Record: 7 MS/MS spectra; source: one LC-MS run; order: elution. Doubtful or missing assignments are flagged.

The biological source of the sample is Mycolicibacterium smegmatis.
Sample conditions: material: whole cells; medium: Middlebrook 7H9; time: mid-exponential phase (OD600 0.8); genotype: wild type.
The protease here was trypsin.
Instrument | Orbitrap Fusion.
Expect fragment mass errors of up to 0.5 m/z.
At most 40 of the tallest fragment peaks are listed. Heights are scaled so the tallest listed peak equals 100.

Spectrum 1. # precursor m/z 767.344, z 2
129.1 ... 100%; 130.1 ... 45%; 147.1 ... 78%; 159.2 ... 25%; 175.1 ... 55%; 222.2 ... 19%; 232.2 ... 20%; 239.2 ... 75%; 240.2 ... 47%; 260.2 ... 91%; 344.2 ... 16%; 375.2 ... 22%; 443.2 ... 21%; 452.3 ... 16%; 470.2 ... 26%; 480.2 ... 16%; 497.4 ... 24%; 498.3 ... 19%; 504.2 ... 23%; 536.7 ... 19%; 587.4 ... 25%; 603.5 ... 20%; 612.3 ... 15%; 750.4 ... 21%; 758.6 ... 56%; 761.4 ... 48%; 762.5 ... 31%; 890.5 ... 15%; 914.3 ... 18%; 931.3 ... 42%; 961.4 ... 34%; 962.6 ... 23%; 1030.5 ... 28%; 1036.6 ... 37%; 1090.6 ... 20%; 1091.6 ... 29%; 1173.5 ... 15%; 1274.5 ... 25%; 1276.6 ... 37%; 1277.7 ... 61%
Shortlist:
1. SDGTHNDGFVEDLK, probability 99%
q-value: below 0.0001 | Order not fixed by the main ion series: S1-T4, D7-G8
Annotated peaks:
  147.1 y1
  260.2 y2
  375.2 y3
  504.2 y4
  603.5 y5
  750.4 y6
  1036.6 y9
  1173.5 y10
  587.4 y10++
  612.3 b6
  931.3 b9
  1030.5 b10
  129.1 y1-H2O
  480.2 b5-H2O
  914.3 b9-NH3
  175.1 a2
  470.2 a5
  1274.5 b12 or y11
  758.6 precursor-H2O++

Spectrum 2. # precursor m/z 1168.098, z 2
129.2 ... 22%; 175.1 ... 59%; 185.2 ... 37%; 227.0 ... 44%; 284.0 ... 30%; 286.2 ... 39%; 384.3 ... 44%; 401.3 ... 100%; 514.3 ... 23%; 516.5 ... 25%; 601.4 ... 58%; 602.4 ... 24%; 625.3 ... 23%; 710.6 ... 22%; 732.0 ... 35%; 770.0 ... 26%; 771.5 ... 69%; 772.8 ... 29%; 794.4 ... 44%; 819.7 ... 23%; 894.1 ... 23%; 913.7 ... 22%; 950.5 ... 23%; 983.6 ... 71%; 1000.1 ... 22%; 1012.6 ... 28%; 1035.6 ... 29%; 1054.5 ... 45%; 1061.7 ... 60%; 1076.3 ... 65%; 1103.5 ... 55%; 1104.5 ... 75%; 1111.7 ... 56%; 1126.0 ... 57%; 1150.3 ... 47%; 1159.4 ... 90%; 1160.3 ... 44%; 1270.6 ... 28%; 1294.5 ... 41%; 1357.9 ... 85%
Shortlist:
1. LATIGNHSALSESAPDAVSIPER, probability 99%
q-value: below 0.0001 | Order not fixed by the main ion series: I4-S8, A9-L10, E12-S13, P15-D16, A17-V18, P21-E22
Annotated peaks:
  175.1 y1
  401.3 y3
  514.3 y4
  601.4 y5
  771.5 y7
  983.6 y9
  1054.5 y10
  1270.6 y12
  1357.9 y13
  1076.3 y21++
  1111.7 y22++
  185.2 b2
  286.2 b3
  794.4 b8
  950.5 a10
  1159.4 precursor-H2O++
  602.4 y5 13C

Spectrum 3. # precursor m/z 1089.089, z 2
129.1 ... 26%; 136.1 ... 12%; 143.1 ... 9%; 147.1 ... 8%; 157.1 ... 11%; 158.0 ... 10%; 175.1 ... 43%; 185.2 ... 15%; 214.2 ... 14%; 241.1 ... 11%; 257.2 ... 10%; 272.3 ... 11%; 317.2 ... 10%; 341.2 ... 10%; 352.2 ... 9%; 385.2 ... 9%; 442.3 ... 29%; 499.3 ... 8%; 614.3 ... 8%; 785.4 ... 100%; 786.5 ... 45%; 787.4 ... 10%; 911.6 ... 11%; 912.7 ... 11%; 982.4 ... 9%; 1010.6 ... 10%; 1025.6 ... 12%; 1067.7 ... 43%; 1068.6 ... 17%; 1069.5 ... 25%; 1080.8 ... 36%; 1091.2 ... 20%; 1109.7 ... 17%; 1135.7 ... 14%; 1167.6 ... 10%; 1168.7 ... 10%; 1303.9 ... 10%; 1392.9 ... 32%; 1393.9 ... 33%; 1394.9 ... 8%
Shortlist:
1. ALTRPGTTLVVPADGYYQVR, probability 90%
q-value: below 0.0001 | Order not fixed by the main ion series: A1-L2, T3-R4, P5-L9, P12-D14, G15-V19
Annotated peaks:
  175.1 y1
  785.4 y6
  1068.6 y9
  1167.6 y10
  185.2 b2
  442.3 b4
  911.6 b9
  1010.6 b10
  1109.7 b11
  1392.9 b14
  257.2 y2-NH3
  385.2 y3-NH3
  157.1 y1-H2O or a2
  136.1 Y immonium
  786.5 y6 13C
  1393.9 b14 13C

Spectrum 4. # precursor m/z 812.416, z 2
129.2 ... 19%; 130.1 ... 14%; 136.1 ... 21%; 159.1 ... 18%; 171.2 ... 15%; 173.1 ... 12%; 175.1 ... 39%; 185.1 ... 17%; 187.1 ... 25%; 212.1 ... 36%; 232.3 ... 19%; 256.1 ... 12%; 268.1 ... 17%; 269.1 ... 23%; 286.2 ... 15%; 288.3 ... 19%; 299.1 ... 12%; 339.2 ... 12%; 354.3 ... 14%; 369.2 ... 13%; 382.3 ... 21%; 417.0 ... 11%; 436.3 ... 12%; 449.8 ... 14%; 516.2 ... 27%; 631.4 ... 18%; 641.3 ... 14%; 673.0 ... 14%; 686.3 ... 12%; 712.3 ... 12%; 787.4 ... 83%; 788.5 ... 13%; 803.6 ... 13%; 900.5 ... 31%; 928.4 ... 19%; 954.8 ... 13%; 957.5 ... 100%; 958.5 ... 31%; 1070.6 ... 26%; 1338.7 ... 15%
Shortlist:
1. DAVGPNIGIGVDFHGR, probability 99%
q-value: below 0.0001 | Order not fixed by the main ion series: D1-A2, P5-N6, G10-V11
Annotated peaks:
  175.1 y1
  232.3 y2
  369.2 y3
  516.2 y4
  631.4 y5
  787.4 y7
  900.5 y8
  957.5 y9
  1070.6 y10
  641.3 y12++
  1338.7 y13
  187.1 b2
  286.2 b3
  268.1 b3-H2O
  159.1 a2
  803.6 precursor-H2O++
  788.5 y7 13C
  958.5 y9 13C

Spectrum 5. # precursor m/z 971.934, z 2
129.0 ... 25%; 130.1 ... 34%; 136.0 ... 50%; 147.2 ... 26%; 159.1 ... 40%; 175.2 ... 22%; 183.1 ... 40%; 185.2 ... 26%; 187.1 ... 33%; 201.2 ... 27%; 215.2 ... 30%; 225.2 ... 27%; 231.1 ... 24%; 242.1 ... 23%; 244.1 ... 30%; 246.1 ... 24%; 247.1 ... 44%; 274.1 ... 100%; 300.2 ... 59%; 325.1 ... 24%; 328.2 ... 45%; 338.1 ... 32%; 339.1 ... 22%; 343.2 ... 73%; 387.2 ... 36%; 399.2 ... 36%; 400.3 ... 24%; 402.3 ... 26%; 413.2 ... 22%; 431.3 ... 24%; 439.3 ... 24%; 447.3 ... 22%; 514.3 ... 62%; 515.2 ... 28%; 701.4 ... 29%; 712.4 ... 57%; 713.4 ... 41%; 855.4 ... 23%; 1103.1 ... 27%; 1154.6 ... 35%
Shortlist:
1. DVAGEDMESGDLHAPPFR, probability 50%
2. SWLSQWSYDDANGDAVK at M+1, probability 15%
Another sequence also explains some of the peaks.
Annotated peaks for the first candidate:
  175.2 y1
  215.2 b2
  343.2 b4
  402.3 y3-NH3
  325.1 b4-H2O
  187.1 a2

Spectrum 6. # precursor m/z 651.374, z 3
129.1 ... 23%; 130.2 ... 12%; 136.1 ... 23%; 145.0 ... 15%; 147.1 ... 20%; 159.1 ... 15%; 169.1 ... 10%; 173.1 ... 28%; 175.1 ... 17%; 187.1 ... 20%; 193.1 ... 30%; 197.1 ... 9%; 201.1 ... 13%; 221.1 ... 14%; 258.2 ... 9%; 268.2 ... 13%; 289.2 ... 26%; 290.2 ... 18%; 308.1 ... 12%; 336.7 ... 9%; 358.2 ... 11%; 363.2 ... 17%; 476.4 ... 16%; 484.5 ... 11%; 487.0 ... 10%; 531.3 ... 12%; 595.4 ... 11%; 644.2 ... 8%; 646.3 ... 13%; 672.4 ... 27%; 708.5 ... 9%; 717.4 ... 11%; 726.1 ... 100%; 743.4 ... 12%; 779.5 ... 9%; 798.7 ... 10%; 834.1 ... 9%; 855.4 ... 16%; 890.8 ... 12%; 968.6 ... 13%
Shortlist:
1. ATITDPRDIILAPVISEK, probability 90%
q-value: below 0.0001 | Order not fixed by the main ion series: A1-T2, T4-D5, P6-L11, P13-I15, S16-E17
Annotated peaks:
  147.1 y1
  363.2 y3
  672.4 y6
  336.7 y6++
  743.4 y7
  726.1 y13++
  834.1 y15++
  890.8 y16++
  173.1 b2
  129.1 y1-H2O
  268.2 b3-H2O
  145.0 a2
  258.2 a3 or y2-H2O
  476.4 y4 or y9-H2O++

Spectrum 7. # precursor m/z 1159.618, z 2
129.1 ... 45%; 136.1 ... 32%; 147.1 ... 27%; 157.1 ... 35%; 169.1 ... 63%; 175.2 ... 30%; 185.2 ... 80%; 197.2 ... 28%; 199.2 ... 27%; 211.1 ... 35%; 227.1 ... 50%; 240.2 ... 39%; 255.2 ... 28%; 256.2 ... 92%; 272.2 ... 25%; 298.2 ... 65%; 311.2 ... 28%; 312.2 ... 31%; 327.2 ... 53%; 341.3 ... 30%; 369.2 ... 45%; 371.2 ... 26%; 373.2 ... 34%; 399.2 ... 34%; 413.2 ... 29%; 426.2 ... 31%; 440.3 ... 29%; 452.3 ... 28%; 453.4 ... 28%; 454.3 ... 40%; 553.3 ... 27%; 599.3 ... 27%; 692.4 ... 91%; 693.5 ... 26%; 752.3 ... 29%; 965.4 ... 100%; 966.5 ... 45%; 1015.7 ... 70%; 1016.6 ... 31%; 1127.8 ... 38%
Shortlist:
1. ALAIAPSLFATGLTEGIPDDFAK, probability 90%
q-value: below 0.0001 | Order not fixed by the main ion series: A1-L2, P6-I17, P18-A22
Annotated peaks:
  147.1 y1
  692.4 y6
  185.2 b2
  256.2 b3
  369.2 b4
  440.3 b5
  129.1 y1-H2O
  157.1 a2
  341.3 a4
  693.5 y6 13C